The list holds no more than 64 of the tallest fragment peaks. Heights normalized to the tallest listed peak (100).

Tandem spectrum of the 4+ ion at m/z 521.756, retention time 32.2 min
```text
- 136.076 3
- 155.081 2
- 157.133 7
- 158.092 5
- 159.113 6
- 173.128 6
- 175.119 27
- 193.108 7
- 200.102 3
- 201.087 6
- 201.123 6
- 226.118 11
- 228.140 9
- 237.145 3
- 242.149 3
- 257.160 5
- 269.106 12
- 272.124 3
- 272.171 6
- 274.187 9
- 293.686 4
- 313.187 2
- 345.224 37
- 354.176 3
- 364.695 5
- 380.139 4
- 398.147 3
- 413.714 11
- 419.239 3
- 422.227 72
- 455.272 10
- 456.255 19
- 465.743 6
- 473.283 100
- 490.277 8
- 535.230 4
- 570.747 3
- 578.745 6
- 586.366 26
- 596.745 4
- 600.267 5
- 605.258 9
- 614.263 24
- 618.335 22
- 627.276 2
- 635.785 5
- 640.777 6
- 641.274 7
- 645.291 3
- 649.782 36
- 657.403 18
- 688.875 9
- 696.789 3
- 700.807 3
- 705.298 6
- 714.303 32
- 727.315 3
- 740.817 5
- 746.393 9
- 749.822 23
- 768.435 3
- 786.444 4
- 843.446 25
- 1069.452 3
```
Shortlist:
- HMEKHNYESAAEAIQAVR 99%
Modifications: none | Share of listed intensity explained: 64% | Backbone bonds with an ion: 12 of 17 | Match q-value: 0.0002 | Organism: Mus musculus | Observed mass: 2082.995 Da | Stretches of unproven order: H1-M2, K4-E8
Assigned peaks: immonium Y at 136.08, y1-NH3 at 158.09, y1 at 175.12, QA internal at 200.10, AE internal at 201.09, y4^2+ at 237.15, IQ internal at 242.15, y2-NH3 at 257.16, b2 at 269.11, AAE internal at 272.12, y2 at 274.19, y5^2+ at 293.69, AIQ internal at 313.19, y3 at 345.22, b3-H2O at 380.14, b3 at 398.15, y4-H2O at 455.27, y4-NH3 at 456.26, y4 at 473.28, b8^2+ at 535.23, b9^2+ at 578.75, y5 at 586.37, b10-H2O^2+ at 605.26, b10^2+ at 614.26, b11-H2O^2+ at 640.78, b11-NH3^2+ at 641.27, b5-H2O at 645.29, b11^2+ at 649.78, y6 at 657.40, b12-H2O^2+ at 705.30, b12^2+ at 714.30, b13-H2O^2+ at 740.82, b13^2+ at 749.82, y7-H2O at 768.44, y7 at 786.44, b8 at 1069.45
Probably co-isolated: LSPQQAFPR (2+, m/z 522.29): b2 at 201.12, y2 at 272.17, y3 at 419.24, y4 at 490.28, y5 at 618.34, y6 at 746.39, y7 at 843.45

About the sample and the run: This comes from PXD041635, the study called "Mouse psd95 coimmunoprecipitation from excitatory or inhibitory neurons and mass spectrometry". The sample was prepared from Mus musculus. Experimental condition: genotype: PSD95-GFP knock-in, Cre in CaMKII excitatory neurons; neuron type: excitatory; extract: GFP nanobody pull-down of PSD95 complexes. Proteolysis: trypsin. MS instrument: LTQ | fragmentation: HCD.